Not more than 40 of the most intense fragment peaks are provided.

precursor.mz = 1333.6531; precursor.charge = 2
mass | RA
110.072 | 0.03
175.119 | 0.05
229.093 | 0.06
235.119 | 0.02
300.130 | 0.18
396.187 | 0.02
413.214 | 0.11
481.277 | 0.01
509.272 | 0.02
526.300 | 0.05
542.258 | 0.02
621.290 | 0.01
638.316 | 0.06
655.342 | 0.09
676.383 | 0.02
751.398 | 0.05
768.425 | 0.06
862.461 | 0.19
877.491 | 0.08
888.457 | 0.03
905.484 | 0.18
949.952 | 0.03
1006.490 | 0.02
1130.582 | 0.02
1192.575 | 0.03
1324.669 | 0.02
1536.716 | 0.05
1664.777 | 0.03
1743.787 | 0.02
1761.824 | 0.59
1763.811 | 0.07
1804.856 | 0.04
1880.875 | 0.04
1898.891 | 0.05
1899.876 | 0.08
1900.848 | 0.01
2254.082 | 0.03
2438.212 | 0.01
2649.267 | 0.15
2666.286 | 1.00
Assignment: NNAILELHPGAGGTESQDWGSMLLR
Probability: 0.99
Modifications: none
Elemental formula: C114H180N34O38S
Precursor mass error: -0.1 ppm
Explained intensity: 89%
Bonds covered: 13 of 24
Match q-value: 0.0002
Source protein: Peptide chain release factor 2 (prfB, P28367)
Organism: Bacillus subtilis
Residues the ladder does not order: G10-A11, G12-E15, S16-D18, G20-L24
Fragment matches: y1 (175.119) | y6 (676.383) | y7 (862.461) | y10 (1192.575) | y14 (1536.716) | y16 (1664.777) | y17 (1761.824) | y18 (1898.891) | y18^2 (949.952) | y19^2 (1006.490) | y21 (2254.082) | y23 (2438.212) | b2 (229.093) | b3 (300.130) | b4 (413.214) | b5 (526.300) | b6 (655.342) | b7 (768.425) | b8 (905.484) | b11 (1130.582) | b18 (1804.856) | y18-H2O (1880.875) | b4-NH3 (396.187) | b5-NH3 (509.272) | b6-NH3 (638.316) | b7-NH3 (751.398) | b8-NH3 (888.457) | a8 (877.491) | precursor (2666.286) | int. HP (235.119) | Imm-H (110.072)

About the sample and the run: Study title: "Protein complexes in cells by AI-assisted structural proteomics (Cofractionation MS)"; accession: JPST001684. Sample origin: Bacillus subtilis subsp. subtilis str. 168. Experimental condition: strain: 168. Proteolytic enzyme: trypsin. Instrument of acquisition: Q Exactive.